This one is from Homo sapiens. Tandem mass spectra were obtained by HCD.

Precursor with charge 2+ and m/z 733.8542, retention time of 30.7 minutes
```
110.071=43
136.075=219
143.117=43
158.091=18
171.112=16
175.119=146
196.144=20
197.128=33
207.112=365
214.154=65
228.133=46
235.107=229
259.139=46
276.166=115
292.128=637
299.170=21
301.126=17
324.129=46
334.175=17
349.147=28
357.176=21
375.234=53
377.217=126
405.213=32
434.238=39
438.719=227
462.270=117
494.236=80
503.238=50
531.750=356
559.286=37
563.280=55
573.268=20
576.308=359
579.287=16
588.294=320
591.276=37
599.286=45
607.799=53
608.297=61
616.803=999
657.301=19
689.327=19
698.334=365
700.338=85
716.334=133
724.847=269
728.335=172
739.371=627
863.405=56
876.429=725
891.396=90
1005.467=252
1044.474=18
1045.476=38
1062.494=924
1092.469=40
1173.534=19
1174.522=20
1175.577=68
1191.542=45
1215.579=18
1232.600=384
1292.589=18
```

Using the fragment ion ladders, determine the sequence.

For the precursor at m/z 733.8542 in charge state 2+, the neutral mass is 1465.694 Da.

Take water plus a proton (19.018) as the start and read the y series from the C-terminus:
y1 175.119: +156.101 = R
y2 276.166: +101.047 = T
y3 375.234: +99.068 = V
y4 462.270: +87.036 = S
y5 576.308: +114.038 = N
y6 739.371: +163.063 = Y
y7 876.429: +137.058 = H
y8 1005.467: +129.038 = E
y9 1062.494: +57.027 = G
y10 1175.577: +113.083 = L/I
y11 1232.600: +57.023 = G
Gap from the last y ion to MH+: 234.10 = possibly A + Y, or F + S, or H + P

Take a proton (1.007) as the start and read the b series from the N-terminus:
b2 235.107: +234.100 = possibly A + Y, or F + S, or H + P
b3 292.128: +57.021 = G
b4 405.213: +113.085 = L/I
b? 591.276: +186.063 = possibly W, or A + D, or E + G
b? 728.335: +137.059 = H
b? 891.396: +163.061 = Y
b? 1092.469: +201.073 = possibly N + S
b? 1191.542: +99.073 = V
b? 1292.589: +101.047 = T
How far from the last b ion to MH+ minus water? 156.10 = R

These steps get as far as <gap 234.100>GLGEHYNSVTR, leaving the gaps open. Mass does not tell L from I, so L stands for either.

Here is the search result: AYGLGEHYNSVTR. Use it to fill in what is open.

AY weighs 234.100, for the gap of 234.100.
Total: 1465.695 Da calculated, 1465.694 Da from the precursor.

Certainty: confident
Peak identities:
* 110.071 = H immonium
* 136.075 = Y immonium
* 143.117 = int GL-CO
* 158.091 = y1-NH3+
* 171.112 = int GL
* 175.119 = y1+
* 207.112 = a2+
* 228.133 = int GLG
* 235.107 = b2+
* 259.139 = y2-NH3+
* 276.166 = y2+
* 292.128 = b3+
* 301.126 = int HY
* 324.129 = int GEH
* 334.175 = int YGL
* 357.176 = int GLGE
* 375.234 = y3+
* 377.217 = a4+
* 405.213 = b4+
* 438.719 = y7++
* 462.270 = y4+
* 494.236 = y8-H2O++
* 503.238 = y8++
* 531.750 = y9++
* 559.286 = y5-NH3+
* 563.280 = a6+
* 573.268 = b6-H2O+
* 576.308 = y5+
* 579.287 = y10-H2O++
* 588.294 = y10++
* 591.276 = b6+
* 607.799 = y11-H2O++
* 608.297 = y11-H2O++ isotope
* 616.803 = y11++
* 689.327 = y12-H2O++
* 698.334 = y12++
* 700.338 = a7+
* 724.847 = parent-H2O++
* 728.335 = b7+
* 739.371 = y6+
* 863.405 = a8+
* 876.429 = y7+
* 891.396 = b8+
* 1005.467 = y8+
* 1044.474 = y9-H2O+
* 1045.476 = y9-NH3+
* 1062.494 = y9+
* 1092.469 = b10+
* 1173.534 = b11-H2O+
* 1174.522 = b11-NH3+
* 1175.577 = y10+
* 1191.542 = b11+
* 1215.579 = y11-NH3+
* 1232.600 = y11+
* 1292.589 = b12+